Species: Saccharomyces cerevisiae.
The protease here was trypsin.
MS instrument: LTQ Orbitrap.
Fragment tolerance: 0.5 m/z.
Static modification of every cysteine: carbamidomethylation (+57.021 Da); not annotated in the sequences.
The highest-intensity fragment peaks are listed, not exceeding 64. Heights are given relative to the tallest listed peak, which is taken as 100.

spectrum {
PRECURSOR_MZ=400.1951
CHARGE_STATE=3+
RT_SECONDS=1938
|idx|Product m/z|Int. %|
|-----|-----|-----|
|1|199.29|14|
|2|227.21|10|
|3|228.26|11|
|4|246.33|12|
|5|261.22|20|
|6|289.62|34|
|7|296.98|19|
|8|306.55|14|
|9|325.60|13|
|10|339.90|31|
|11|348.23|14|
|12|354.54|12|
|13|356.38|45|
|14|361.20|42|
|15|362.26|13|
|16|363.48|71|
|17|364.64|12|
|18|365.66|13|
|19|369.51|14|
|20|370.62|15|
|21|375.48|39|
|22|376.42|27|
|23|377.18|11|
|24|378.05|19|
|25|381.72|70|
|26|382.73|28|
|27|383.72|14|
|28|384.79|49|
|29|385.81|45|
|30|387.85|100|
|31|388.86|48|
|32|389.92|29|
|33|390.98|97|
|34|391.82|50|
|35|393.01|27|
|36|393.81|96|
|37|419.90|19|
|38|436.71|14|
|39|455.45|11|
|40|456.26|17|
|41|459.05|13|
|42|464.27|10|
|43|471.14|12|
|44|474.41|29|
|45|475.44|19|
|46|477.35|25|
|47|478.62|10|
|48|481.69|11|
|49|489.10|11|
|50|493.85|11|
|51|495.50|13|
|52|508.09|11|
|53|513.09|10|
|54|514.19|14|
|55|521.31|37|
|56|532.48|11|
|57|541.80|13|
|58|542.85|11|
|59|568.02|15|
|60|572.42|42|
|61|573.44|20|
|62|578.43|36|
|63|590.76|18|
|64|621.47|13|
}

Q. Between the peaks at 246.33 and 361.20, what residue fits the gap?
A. The spacing of 114.87 matches aspartate (D), whose residue mass is 115.03.

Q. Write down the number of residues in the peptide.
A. Length: 10 residues.

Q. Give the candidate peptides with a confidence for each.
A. KPTFFGCDAR 99%

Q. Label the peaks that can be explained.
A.
ion	m/z
y2	246.33
y5^2	289.62
b6^2	339.90
y3	361.20
y3 M+1	362.26
y6^2	363.48
b7^2	419.90
b4	474.41
b8^2	477.35
b9^2	513.09
y4	521.31
y5	578.43
b5	621.47

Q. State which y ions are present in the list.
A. y2, y3, y4, y5 and y6.

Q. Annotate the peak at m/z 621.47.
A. The signal at m/z 621.47 is annotated b5: the first 5 residues (KPTFF), charge 1+.

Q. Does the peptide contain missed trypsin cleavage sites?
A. No, none.

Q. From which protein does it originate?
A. Lysophospholipase 1 (PLB1, P39105), residues 479 to 488.